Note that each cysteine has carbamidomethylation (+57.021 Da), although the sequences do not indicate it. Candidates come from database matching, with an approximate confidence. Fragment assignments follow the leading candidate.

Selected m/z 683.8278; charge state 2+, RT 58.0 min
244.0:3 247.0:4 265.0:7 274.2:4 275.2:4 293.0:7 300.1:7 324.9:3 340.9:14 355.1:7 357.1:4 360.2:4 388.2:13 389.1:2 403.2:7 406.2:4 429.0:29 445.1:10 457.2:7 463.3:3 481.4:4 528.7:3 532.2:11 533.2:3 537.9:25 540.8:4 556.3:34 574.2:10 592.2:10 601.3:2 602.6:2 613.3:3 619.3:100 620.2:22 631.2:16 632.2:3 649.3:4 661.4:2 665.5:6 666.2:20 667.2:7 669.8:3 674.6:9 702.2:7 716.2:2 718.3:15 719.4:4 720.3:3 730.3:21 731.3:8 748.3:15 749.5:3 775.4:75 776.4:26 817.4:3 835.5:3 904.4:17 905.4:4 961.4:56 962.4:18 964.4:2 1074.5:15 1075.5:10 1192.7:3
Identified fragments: [(274.2, "y2"), (275.2, "b2-18"), (293.0, "b2"), (388.2, "b3-18"), (403.2, "y3"), (406.2, "b3"), (445.1, "b4-18"), (463.3, "b4"), (532.2, "y4"), (533.2, "y4 iso1"), (537.9, "y10^2"), (574.2, "b5-18"), (592.2, "b5"), (601.3, "y5-18"), (619.3, "y5"), (620.2, "y5 iso1"), (631.2, "b6-18"), (632.2, "b6-18 iso1"), (649.3, "b6"), (674.6, "precursor-18^2"), (718.3, "y6"), (719.4, "y6 iso1"), (730.3, "b7-18"), (731.3, "b7-18 iso1"), (748.3, "b7"), (749.5, "b7 iso1"), (775.4, "y7"), (776.4, "y7 iso1"), (817.4, "b8-18"), (835.5, "b8"), (904.4, "y8"), (905.4, "y8 iso1"), (961.4, "y9"), (962.4, "y9 iso1"), (964.4, "b9"), (1074.5, "y10"), (1075.5, "y10 iso1")]
Best match: EYLGEGVSEEVR 99%
Mods: none
Formula: C58H91N15O23
Calculated monoisotopic mass: 1365.6412 Da
Mass error: -0.1 ppm
Protein: Glutamyl-tRNA(Gln) amidotransferase subunit A (gatA, A0A7V9ZA08)
Residues: 266-277
Neutral mass: 1365.641 Da
Order taken from the database: E1-Y2, V11-R12

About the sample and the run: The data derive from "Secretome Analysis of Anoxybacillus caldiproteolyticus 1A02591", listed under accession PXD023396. Sample source (organism): Thermaerobacillus caldiproteolyticus. Sample details: strain: 1A02591; material: culture supernatant (secretome); medium: casein medium (0.3% casein, 0.2% yeast extract, artificial seawater, pH 7.5); time: 12 h growth at 55°C; extract: TCA/acetone precipitated proteins, trypsin digest; genome: JAEILW000000000. The proteins had been digested by trypsin. Spectra from LTQ Orbitrap Elite, fragmentation method CID. Fragment m/z values are accurate only to about 0.5.